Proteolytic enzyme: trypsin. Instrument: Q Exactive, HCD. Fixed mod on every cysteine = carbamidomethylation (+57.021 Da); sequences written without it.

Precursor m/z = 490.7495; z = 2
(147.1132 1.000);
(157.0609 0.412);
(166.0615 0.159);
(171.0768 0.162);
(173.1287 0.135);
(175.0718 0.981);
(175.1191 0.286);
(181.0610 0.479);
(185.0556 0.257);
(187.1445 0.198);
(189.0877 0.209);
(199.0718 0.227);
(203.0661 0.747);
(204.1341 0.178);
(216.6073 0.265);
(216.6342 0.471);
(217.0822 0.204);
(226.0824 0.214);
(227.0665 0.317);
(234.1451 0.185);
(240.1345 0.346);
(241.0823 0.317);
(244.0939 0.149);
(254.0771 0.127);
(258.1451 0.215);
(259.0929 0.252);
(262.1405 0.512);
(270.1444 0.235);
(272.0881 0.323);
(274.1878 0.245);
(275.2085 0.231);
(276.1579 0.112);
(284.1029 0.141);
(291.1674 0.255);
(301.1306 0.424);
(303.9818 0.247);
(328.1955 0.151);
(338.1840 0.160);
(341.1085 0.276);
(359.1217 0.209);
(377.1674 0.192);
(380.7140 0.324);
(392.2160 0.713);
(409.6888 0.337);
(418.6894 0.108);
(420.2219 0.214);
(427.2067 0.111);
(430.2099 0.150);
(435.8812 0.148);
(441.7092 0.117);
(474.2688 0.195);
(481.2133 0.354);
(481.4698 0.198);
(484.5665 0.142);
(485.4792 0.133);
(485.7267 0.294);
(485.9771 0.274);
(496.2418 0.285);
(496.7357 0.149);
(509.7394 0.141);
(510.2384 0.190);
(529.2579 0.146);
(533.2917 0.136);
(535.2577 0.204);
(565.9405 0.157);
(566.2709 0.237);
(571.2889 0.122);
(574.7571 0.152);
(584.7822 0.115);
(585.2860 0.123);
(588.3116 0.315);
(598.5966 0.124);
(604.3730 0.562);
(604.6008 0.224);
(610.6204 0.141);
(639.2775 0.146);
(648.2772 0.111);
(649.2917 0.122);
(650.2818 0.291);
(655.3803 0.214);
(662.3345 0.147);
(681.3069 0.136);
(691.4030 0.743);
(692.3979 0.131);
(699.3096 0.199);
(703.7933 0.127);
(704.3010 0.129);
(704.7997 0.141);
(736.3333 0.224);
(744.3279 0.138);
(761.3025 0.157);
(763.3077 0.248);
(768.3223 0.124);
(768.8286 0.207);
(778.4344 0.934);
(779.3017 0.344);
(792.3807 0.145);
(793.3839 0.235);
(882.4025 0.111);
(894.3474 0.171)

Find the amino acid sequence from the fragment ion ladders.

Precursor: m/z 490.7495; charge: 2+; neutral mass: 979.484 Da.

y series, C-terminal residue first, counted from water plus a proton (19.018):
y1 147.1132: +128.0954 = K
y2 204.1341: +57.0209 = G
y3 291.1674: +87.0333 = S
y4 392.2160: +101.0486 = T
y6 604.3730: +212.1570 = possibly L/I + V (order not shown)
y7 691.4030: +87.0300 = S
y8 778.4344: +87.0314 = S
Final y -> MH+: 202.06 = possibly D + S (order not shown)

Sequence with mass gaps: [202.06 Da]SS[212.1570 Da]TSGK.

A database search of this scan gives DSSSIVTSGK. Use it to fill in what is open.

- DS: calculated 202.059, observed 202.06
- IV: calculated 212.152, observed 212.1570
Whole peptide: calculated 979.482 Da, measured 979.484.

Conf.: 0.99
Labelled peaks:
m/z 147.1132: y(1)
m/z 175.0718: a(2)
m/z 185.0556: b(2)-H2O
m/z 203.0661: b(2)
m/z 204.1341: y(2)
m/z 272.0881: b(3)-H2O
m/z 291.1674: y(3)
m/z 359.1217: b(4)-H2O
m/z 380.7140: y(8)-H2O++
m/z 392.2160: y(4)
m/z 604.3730: y(6)
m/z 691.4030: y(7)
m/z 778.4344: y(8)